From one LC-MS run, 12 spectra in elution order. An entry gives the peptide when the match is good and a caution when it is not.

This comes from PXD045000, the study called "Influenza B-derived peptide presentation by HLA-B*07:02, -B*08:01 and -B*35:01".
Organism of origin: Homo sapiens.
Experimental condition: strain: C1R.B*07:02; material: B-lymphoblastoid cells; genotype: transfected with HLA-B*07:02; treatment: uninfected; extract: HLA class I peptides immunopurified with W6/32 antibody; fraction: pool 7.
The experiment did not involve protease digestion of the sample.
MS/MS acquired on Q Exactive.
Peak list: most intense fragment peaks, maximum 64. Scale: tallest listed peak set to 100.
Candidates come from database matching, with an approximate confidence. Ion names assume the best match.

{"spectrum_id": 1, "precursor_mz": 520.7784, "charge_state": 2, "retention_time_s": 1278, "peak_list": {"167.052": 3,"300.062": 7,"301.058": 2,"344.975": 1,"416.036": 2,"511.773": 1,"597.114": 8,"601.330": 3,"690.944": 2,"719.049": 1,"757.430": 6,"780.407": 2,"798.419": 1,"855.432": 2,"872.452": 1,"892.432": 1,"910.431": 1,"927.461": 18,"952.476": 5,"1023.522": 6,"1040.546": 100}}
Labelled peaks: 1040.546 = p | 757.430 = y(6) | 952.476 = y(8)-17 | 601.330 = y(5) | 855.432 = y(7)-17 | 780.407 = b(7) | 511.773 = p-18(2+) | 872.452 = y(7) | 892.432 = b(8)-17
Peptide call: APDRPSREL (very likely)
Modified residues: none; Calculated monoisotopic mass: 1039.5411 Da; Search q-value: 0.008; Organism: Homo sapiens

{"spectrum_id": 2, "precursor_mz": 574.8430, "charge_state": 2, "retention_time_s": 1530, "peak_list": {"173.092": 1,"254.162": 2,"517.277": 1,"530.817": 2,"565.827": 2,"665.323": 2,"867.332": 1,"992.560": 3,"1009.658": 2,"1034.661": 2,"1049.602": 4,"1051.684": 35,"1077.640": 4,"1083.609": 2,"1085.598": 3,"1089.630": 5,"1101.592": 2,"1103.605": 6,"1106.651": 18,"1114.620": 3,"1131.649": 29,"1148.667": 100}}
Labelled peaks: 992.560 = y(8) | 254.162 = b(2)
Peptide call: RPRPRPLWA (very likely)
Modified residues: none; Calculated monoisotopic mass: 1147.6727 Da; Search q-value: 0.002; Organism: Homo sapiens

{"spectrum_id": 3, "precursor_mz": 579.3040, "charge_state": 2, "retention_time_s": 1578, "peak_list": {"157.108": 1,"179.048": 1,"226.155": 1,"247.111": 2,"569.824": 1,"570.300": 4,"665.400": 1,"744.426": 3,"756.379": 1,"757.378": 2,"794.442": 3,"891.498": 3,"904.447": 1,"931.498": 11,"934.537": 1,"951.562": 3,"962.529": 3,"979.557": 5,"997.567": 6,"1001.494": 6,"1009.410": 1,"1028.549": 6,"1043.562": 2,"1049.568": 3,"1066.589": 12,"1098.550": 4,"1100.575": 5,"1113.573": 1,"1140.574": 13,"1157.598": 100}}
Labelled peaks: 1157.598 = p | 1001.494 = y(9) | 979.557 = b(8) | 570.300 = p-18(2+) | 951.562 = a(8) | 962.529 = b(8)-17 | 744.426 = b(6)-17 | 891.498 = b(7)-17 | 904.447 = y(8) | 179.048 = y(2)
Peptide call: RPHTRLFACG (very likely)
Modified residues: none; Calculated monoisotopic mass: 1156.5924 Da; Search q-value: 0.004; Organism: Homo sapiens
Likely co-fragmented peptide: KPHETYRLL, charge 2, m/z 578.83; its peaks: 226.155 = b(2) | 665.400 = y(5) | 794.442 = y(6) | 931.498 = y(7) | 1028.549 = y(8)

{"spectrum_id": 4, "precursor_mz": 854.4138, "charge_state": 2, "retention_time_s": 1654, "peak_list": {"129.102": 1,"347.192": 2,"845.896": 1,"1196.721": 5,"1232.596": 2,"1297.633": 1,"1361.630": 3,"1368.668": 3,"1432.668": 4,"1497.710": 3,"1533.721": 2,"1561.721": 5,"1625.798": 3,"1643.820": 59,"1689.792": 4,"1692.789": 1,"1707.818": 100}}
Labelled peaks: 1707.818 = p | 1561.721 = b(13) | 1432.668 = b(12) | 1368.668 = b(12)-64 | 1497.710 = b(13)-64 | 1361.630 = b(11) | 1232.596 = b(10) | 347.192 = y(3) | 1533.721 = a(13) | 129.102 = y(1)-18 | 845.896 = p-17(2+) | 1297.633 = b(11)-64
Peptide call: SKEDIERM[+15.9949]VQEAEK (likely) or KDRSEEERTTEAEK (long shot)
More than one sequence is compatible with the scan.

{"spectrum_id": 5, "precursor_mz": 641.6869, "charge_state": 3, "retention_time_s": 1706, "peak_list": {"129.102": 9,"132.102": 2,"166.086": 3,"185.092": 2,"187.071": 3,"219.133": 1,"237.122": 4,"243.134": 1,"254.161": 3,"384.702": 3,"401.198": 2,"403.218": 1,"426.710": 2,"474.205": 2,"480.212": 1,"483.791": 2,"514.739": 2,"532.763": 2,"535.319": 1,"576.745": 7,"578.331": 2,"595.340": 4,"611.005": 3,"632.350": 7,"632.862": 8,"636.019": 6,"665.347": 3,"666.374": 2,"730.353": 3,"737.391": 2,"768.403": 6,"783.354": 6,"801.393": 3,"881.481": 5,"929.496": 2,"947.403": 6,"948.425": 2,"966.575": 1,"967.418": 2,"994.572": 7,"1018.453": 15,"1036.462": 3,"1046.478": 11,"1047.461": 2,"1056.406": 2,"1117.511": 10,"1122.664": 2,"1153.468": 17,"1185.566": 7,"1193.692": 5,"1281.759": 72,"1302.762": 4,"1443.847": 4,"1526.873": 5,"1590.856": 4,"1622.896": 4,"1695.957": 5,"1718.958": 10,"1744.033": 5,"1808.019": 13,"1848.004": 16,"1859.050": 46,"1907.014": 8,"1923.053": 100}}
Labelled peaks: 1923.053 = p | 1848.004 = b(16) | 1808.019 = y(16) | 1718.958 = b(15) | 994.572 = b(9) | 636.019 = p-17(3+) | 768.403 = b(7) | 1526.873 = b(14)-64 | 1193.692 = b(11) | 881.481 = b(8) | 1443.847 = b(13) | 1622.896 = y(14) | 1590.856 = b(14) | 187.071 = y(2)-18 | 801.393 = y(7) | 730.353 = y(6) | 384.702 = b(7)(2+) | 1122.664 = b(10) | 578.331 = y(10)(2+) | 929.496 = y(8) | 401.198 = y(7)(2+) | 737.391 = y(7)-64 | 480.212 = y(4) | 966.575 = a(9)
Peptide call: DGKPRVDILKAHLM[+15.9949]KEG (near certain)
Modified residues: oxidation on M14; Calculated monoisotopic mass: 1922.0408 Da; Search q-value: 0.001; Organism: Homo sapiens

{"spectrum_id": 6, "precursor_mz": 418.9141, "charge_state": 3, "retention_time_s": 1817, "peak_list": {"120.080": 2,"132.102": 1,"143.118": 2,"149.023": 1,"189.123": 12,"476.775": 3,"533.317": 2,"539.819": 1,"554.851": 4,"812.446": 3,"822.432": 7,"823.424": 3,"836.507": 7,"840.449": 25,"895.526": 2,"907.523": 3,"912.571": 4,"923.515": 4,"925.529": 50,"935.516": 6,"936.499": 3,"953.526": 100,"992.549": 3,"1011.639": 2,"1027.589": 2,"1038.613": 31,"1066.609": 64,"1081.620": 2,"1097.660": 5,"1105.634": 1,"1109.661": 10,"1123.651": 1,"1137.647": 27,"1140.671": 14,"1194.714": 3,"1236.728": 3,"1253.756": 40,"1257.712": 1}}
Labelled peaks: 953.526 = b(9) | 1066.609 = b(10) | 925.529 = a(9) | 1038.613 = a(10) | 1137.647 = b(11) | 840.449 = b(8) | 189.123 = y(2) | 822.432 = b(8)-18 | 935.516 = b(9)-18 | 936.499 = b(9)-17 | 812.446 = a(8) | 823.424 = b(8)-17
Peptide call: RPRGNTASLIAV (very likely)
Modified residues: none; Calculated monoisotopic mass: 1253.7204 Da; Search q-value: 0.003; Organism: Homo sapiens

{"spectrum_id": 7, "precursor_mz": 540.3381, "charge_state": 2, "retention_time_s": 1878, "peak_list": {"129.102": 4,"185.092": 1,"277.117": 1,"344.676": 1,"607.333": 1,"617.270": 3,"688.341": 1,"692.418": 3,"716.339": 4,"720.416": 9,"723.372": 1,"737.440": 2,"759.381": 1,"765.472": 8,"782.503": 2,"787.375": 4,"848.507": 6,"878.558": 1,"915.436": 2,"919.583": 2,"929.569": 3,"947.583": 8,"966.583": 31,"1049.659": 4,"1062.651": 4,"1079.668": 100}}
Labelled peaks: 1079.668 = p | 765.472 = y(6)-17 | 782.503 = y(6) | 878.558 = y(7)-17 | 185.092 = b(2)
Peptide call: SPLPLRQRL (very likely)
Modified residues: none; Calculated monoisotopic mass: 1078.6611 Da; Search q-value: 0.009; Organism: Homo sapiens
Likely co-fragmented peptide: APRPGAGLKVL, charge 2, m/z 539.84; its peaks: 607.333 = b(7) | 720.416 = b(8) | 848.507 = b(9) | 947.583 = b(10)

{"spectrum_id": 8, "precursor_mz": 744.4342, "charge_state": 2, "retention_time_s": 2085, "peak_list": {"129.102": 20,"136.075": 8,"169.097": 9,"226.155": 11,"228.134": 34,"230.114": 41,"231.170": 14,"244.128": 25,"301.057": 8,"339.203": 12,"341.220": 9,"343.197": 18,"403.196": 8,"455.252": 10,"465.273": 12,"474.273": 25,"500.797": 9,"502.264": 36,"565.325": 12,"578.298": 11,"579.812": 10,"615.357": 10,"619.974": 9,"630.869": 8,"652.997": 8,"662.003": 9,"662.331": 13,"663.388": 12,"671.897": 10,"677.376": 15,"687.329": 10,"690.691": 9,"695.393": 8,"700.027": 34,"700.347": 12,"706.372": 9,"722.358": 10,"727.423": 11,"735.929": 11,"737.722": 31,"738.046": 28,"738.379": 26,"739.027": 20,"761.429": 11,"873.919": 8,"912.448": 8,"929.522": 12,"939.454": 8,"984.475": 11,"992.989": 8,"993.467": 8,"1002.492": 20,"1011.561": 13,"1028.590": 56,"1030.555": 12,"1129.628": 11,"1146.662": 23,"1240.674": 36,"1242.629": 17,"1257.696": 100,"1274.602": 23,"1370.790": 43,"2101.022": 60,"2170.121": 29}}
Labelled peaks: 1257.696 = b(11) | 1028.590 = b(9) | 1370.790 = b(12) | 502.264 = b(4)-17 | 1240.674 = b(11)-17 | 228.134 = b(2) | 343.197 = internal TQL | 677.376 = b(12)-17(2+) | 231.170 = y(2) | 1011.561 = b(9)-17 | 465.273 = b(8)(2+) | 929.522 = b(8) | 565.325 = b(10)(2+) | 761.429 = b(6) | 735.929 = p-17(2+) | 1129.628 = b(10) | 727.423 = y(7) | 341.220 = y(3)-18 | 136.075 = Y immonium | 630.869 = y(11)(2+)
Peptide call: LNYKKNPAVTQLV (near certain)
Modified residues: none; Calculated monoisotopic mass: 1486.8508 Da; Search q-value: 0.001; Organism: Homo sapiens

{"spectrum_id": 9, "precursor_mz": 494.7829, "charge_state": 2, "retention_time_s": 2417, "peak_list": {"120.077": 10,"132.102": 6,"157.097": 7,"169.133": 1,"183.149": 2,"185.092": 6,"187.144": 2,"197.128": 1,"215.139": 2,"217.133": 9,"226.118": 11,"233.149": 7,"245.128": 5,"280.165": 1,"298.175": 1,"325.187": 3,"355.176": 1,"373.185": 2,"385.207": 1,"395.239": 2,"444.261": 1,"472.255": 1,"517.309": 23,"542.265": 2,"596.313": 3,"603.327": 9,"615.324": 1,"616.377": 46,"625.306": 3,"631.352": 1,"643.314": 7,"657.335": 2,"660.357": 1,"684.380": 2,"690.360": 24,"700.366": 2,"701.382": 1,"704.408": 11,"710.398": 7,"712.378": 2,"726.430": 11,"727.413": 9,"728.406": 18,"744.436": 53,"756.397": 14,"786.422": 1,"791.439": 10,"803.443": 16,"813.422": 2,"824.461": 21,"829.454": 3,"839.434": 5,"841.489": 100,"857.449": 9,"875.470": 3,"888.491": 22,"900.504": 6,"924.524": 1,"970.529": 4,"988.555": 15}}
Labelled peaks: 841.489 = y(8) | 744.436 = y(7) | 616.377 = y(6) | 517.309 = y(5) | 824.461 = y(8)-17 | 988.555 = p | 726.430 = y(7)-18 | 226.118 = internal PQ | 217.133 = a(2) | 727.413 = y(7)-17 | 157.097 = internal VG | 132.102 = y(1) | 245.128 = b(2) | 325.187 = internal PQV | 373.185 = b(3) | 472.255 = b(4) | 355.176 = b(3)-18 | 444.261 = a(4) | 786.422 = b(7) | 385.207 = b(7)-17(2+)
Peptide call: FPQVGRTAL (near certain)
Modified residues: none; Calculated monoisotopic mass: 987.5502 Da; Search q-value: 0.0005; Organism: Homo sapiens

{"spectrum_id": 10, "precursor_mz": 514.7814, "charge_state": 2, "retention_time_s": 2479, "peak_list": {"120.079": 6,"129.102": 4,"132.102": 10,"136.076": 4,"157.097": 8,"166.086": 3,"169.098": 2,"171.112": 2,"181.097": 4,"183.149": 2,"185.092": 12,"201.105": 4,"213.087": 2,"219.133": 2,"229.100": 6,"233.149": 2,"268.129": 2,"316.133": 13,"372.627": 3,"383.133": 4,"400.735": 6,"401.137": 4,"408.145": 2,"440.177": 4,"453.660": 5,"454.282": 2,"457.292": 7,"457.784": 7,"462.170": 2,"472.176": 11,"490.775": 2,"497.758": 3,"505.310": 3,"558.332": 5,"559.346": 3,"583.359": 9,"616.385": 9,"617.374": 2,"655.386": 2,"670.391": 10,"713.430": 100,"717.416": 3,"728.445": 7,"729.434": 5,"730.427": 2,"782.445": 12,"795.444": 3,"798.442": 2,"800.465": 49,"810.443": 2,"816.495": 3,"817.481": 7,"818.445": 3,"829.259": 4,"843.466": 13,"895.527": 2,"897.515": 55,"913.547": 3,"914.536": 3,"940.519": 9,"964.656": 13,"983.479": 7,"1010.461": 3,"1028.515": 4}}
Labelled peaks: 713.430 = y(7) | 897.515 = y(9) | 800.465 = y(8) | 316.133 = b(3) | 782.445 = y(8)-18 | 132.102 = y(1) | 229.100 = b(2) | 400.735 = y(8)(2+) | 201.105 = a(2) | 233.149 = y(2)
Peptide call: MPSPGGRITL (near certain)
Modified residues: none; Calculated monoisotopic mass: 1027.5485 Da; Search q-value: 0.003; Organism: Homo sapiens
Likely co-fragmented peptide: SPDGLGRLNV, charge 2, m/z 514.28; its peaks: 185.092 = b(2) | 558.332 = y(5) | 728.445 = y(7) | 843.466 = y(8) | 940.519 = y(9)

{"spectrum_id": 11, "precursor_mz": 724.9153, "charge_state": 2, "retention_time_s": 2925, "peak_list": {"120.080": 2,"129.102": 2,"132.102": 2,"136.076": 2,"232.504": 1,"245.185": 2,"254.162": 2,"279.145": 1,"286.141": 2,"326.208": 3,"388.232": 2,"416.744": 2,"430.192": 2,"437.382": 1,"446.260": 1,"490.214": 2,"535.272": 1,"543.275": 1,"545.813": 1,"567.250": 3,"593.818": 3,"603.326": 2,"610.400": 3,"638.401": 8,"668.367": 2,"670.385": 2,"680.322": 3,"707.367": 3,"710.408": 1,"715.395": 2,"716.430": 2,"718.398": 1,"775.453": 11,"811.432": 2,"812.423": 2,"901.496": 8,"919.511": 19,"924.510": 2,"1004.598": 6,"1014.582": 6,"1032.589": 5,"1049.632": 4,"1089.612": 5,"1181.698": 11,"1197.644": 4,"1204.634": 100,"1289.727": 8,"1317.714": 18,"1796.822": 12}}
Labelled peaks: 1204.634 = b(12) | 919.511 = b(9) | 1317.714 = b(13) | 775.453 = b(7) | 638.401 = b(6) | 901.496 = b(9)-18 | 1289.727 = a(13) | 1014.582 = b(10)-18 | 1004.598 = a(10) | 1032.589 = b(10) | 1089.612 = b(11) | 593.818 = b(12)-18(2+) | 610.400 = a(6) | 811.432 = y(8) | 132.102 = y(1) | 388.232 = b(7)(2+) | 416.744 = b(8)(2+) | 924.510 = y(9) | 286.141 = internal IGD | 254.162 = internal PR | 245.185 = y(2) | 545.813 = y(11)-18(2+)
Peptide call: SPRALIHGSIGDIL (near certain)
Modified residues: none; Calculated monoisotopic mass: 1447.8147 Da; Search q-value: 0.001; Organism: Homo sapiens

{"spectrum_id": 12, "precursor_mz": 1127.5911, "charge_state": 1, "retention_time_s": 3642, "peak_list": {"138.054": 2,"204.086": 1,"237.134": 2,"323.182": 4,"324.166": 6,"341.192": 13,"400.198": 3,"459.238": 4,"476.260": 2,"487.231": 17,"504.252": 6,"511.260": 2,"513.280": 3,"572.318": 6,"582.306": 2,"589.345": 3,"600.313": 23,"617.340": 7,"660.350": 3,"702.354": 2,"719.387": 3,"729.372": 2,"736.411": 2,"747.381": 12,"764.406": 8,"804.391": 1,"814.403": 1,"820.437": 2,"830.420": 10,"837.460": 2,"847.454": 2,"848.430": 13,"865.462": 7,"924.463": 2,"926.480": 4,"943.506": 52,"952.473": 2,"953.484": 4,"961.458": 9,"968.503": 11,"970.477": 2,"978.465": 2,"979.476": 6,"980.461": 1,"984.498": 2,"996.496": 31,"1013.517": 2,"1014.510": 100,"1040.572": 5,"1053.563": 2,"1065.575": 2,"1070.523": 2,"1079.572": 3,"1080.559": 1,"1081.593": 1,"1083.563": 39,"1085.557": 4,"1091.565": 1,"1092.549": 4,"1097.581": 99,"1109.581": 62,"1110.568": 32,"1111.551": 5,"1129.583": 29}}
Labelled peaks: 1109.581 = p-18 | 943.506 = y(7) | 1110.568 = p-17 | 996.496 = b(8) | 600.313 = b(5)-17 | 487.231 = b(4)-17 | 341.192 = b(3) | 848.430 = b(7)-17 | 747.381 = b(6)-17 | 968.503 = a(8) | 764.406 = b(6) | 617.340 = b(5) | 865.462 = b(7) | 504.252 = b(4) | 979.476 = b(8)-17 | 1040.572 = y(8) | 926.480 = y(7)-17 | 589.345 = a(5) | 476.260 = a(4) | 736.411 = a(6) | 837.460 = a(7) | 511.260 = y(4) | 847.454 = b(7)-18
Peptide call: SPRYIFTML (near certain)
Modified residues: none; Calculated monoisotopic mass: 1126.5845 Da; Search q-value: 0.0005